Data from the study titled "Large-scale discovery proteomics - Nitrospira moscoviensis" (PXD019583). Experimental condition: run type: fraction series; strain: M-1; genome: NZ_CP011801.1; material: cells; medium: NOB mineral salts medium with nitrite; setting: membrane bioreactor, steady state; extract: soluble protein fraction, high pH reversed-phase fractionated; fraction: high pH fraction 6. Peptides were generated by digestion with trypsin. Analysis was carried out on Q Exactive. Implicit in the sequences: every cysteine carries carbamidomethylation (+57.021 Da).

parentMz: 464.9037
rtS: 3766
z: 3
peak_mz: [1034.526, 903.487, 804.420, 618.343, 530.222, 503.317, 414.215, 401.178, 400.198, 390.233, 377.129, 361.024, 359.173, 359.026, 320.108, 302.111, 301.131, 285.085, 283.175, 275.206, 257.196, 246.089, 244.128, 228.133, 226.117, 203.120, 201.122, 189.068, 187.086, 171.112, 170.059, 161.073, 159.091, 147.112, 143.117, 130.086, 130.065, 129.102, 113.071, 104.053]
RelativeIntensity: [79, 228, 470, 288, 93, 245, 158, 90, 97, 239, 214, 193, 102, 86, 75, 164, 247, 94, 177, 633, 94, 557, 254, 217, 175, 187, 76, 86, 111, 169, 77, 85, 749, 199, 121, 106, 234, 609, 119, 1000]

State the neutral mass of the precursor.
Taking the proton mass 1.00728 off the m/z and then multiplying by 3 gives 1391.689 Da.

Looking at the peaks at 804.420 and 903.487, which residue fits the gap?
Observed difference: 99.067. Matching residue: valine (V). Residue mass: 99.068.

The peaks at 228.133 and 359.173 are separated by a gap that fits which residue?
It works out to 131.040, which fits methionine (M) (residue mass 131.040).

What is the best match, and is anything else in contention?
LGGMMVWDLN[Deamidated]KK (0.99)

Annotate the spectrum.
| m/z | ion |
|---|---|
| 104.05 | immonium M |
| 129.10 | y1-H2O |
| 130.09 | y1-NH3 |
| 143.12 | a2 |
| 147.11 | y1 |
| 159.09 | immonium W |
| 161.07 | internal GM-CO |
| 171.11 | b2 |
| 189.07 | internal GM |
| 228.13 | b3 |
| 244.13 | internal N[Deamidated]K |
| 246.09 | internal GGM |
| 257.20 | y2-H2O |
| 275.21 | y2 |
| 302.11 | internal WD |
| 320.11 | internal GMM |
| 359.17 | b4 |
| 377.13 | internal GGMM |
| 390.23 | y3 |
| 401.18 | internal VWD |
| 503.32 | y4 |
| 530.22 | internal WDLN[Deamidated] |
| 618.34 | y5 |
| 804.42 | y6 |
| 903.49 | y7 |
| 1034.53 | y8 |

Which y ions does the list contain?
y1, y2, y3, y4, y5, y6, y7 and y8.

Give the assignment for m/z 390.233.
It is y3 at m/z 390.233: the last 3 residues (NKK), charge 1+.

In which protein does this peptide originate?
Putative Nitrite oxidoreductase, alpha subunit (NITMOv2_4033, A0A0K2GIJ5), residues 429 to 440 (not unique: other genes encoding it, 4).